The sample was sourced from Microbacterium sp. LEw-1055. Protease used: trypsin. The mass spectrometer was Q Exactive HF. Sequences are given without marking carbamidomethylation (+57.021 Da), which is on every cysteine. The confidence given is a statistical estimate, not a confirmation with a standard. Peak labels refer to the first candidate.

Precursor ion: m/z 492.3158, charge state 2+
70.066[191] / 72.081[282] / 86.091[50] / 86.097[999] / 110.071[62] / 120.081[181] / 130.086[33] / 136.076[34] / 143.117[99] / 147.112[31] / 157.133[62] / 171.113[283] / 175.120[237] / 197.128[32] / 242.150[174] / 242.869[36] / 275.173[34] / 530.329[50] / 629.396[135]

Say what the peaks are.
y1 = 175.120; y4 = 530.329; y5 = 629.396; b2 = 171.113; b3 = 242.150; a2 = 143.117; immonium V = 72.081; immonium L/I = 86.097

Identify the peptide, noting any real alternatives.
LGAIVLLER 99%

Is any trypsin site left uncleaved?
Zero.

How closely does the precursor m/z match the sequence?
Compared with the calculated m/z (492.3160), the error amounts to -0.5 ppm.